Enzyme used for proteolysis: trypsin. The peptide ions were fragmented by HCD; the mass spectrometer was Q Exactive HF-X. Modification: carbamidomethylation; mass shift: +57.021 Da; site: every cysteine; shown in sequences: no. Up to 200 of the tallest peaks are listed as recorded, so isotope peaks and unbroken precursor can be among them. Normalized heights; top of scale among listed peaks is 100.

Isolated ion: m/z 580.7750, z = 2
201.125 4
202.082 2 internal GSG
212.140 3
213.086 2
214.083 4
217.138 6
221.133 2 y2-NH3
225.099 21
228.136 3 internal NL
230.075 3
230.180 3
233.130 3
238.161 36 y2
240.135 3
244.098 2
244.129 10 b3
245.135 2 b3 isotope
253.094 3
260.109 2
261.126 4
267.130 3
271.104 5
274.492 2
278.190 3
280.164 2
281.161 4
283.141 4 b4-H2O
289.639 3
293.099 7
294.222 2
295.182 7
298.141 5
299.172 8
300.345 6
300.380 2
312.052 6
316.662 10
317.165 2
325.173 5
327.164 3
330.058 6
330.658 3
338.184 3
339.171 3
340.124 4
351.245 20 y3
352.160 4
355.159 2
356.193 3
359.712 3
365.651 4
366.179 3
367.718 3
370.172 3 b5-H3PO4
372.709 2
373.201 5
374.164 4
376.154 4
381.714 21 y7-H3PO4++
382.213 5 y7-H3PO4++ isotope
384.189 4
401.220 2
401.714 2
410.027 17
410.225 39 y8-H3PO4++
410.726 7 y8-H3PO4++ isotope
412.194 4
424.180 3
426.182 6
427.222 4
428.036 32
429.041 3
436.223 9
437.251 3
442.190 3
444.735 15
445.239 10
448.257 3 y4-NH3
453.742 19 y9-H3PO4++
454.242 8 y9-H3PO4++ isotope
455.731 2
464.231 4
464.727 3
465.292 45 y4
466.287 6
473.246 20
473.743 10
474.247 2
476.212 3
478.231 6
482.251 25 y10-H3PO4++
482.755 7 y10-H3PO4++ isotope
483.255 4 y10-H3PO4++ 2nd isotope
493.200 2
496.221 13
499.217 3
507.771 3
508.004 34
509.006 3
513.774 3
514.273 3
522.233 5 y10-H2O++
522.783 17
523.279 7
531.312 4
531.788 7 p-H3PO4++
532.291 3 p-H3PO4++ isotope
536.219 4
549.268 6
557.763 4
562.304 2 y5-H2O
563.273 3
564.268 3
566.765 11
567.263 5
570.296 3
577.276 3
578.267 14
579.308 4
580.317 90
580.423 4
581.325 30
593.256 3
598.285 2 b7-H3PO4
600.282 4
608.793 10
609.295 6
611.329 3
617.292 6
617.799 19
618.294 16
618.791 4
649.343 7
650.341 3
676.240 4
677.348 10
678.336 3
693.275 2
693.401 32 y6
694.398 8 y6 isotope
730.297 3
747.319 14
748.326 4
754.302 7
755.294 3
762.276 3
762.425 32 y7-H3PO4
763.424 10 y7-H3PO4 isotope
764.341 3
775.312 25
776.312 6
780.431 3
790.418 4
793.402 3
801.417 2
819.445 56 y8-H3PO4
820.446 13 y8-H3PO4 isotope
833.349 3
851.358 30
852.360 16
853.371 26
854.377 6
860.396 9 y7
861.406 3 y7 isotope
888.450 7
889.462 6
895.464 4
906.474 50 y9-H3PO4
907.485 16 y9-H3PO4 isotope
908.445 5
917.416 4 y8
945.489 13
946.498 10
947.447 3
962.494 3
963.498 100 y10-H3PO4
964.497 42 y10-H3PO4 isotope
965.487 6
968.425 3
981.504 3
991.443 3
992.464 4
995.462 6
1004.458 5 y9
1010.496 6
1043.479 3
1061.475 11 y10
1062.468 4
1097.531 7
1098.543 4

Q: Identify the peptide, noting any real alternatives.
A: VGSGS(ph)LDNLGR(+6)
Match confidence: 0.99

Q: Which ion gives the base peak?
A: m/z 963.498 is assigned as y10-H3PO4, that is, the last 10 residues (GSGSLDNLGR), charge 1+ after loss of phosphoric acid.